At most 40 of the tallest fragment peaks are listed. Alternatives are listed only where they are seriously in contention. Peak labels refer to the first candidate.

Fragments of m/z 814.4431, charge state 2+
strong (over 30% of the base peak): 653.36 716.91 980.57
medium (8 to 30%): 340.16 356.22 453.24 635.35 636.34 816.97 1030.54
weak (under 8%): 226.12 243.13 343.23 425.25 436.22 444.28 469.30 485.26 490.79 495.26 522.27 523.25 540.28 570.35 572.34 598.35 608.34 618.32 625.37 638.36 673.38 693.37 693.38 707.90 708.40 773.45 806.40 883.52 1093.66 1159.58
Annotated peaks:
* 356.22 = b_3
* 1030.54 = y_10
* 598.35 = b_5
* 469.30 = b_4
* 243.13 = b_2
* 570.35 = a_5
* 693.38 = y_13++
* 1159.58 = y_11
ID: IELLEPTSPESTIAK, 0.90
Modifications: none
Elemental formula: C72H122N16O26
Protein match: Methylmalonyl-CoA epimerase (mce, A0A076ING3)
Protein positions: 54-68
Taxon: Phocaeicola dorei
Stretches of unproven order: I1-E2, P6-K15

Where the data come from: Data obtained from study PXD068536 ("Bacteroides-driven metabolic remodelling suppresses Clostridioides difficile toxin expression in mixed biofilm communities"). Source organism: Phocaeicola dorei CL02T00C15. Digest: trypsin. MS instrument: timsTOF Pro.